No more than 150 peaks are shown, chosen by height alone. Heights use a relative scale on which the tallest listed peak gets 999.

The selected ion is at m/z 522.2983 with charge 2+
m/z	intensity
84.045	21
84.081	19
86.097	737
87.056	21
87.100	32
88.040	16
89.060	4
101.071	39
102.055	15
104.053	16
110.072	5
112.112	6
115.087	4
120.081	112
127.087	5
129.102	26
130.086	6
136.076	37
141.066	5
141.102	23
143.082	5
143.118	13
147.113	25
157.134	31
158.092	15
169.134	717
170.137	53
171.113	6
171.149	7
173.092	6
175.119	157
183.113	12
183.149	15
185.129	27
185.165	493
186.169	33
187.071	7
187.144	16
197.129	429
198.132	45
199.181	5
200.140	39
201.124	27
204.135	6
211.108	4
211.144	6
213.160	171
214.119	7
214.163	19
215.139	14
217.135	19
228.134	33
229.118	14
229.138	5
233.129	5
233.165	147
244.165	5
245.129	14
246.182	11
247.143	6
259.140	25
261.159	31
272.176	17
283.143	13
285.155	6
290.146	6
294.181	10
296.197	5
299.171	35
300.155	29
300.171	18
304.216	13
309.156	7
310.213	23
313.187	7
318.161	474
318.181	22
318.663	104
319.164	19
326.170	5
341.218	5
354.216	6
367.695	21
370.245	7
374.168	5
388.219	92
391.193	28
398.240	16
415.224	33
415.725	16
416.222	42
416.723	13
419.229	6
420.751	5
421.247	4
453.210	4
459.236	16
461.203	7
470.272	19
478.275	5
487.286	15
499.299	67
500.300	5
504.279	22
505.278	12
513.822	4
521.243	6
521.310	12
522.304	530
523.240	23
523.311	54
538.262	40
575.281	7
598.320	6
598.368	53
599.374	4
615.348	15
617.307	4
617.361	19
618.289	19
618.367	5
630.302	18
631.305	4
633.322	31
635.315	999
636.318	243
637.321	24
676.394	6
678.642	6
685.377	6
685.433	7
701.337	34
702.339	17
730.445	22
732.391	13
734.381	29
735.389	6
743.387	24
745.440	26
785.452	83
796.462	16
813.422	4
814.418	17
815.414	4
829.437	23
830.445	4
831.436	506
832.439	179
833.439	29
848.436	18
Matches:
- IVPVPFTDR | very high, 99%
Mods: none
Precursor error: +0.9 ppm
Intensity explained: 71%
Bonds covered: 7 of 8
Precursor neutral mass: 1042.582 Da
Specificity: one end was not made by the enzyme
Order taken from the database: I1-V2
Ions assigned: 175.12 y1; 290.15 y2; 391.19 y3; 538.26 y4; 635.32 y5; 318.16 y5^2; 734.38 y6; 367.70 y6^2; 831.44 y7; 416.22 y7^2; 213.16 b2; 310.21 b3; 158.09 y1-NH3; 374.17 y3-NH3; 617.31 y5-H2O; 618.29 y5-NH3; 309.16 y5-H2O^2; 813.42 y7-H2O; 185.17 a2; 169.13 internal VP-CO; 197.13 internal VP; 217.14 internal PF-CO; 245.13 internal PF; 294.18 internal PVP; 296.20 internal VPV; 461.20 internal PFTD; 86.10 imm L/I; 88.04 imm D; 120.08 imm F; 87.10 imm L/I M+1; 170.14 internal VP-CO M+1; 186.17 a2 M+1; 198.13 internal VP M+1; 214.16 b2 M+1; 318.66 y5^2 M+1; 319.16 y5^2 M+2; 416.72 y7^2 M+1; 636.32 y5 M+1; 637.32 y5 M+2; 735.39 y6 M+1; 832.44 y7 M+1; 833.44 y7 M+2

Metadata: The sample comes from Synechocystis sp. PCC 6803 substr. GT-I. The sample: strain: PCC 6803 substrain GT-I; material: cells; medium: BG-11; setting: turbidostat photobioreactor, artificial day-night light regime, 7% CO2. The proteins had been digested by trypsin. The measurements used Q Exactive HF as the mass spectrometer and HCD for fragmentation.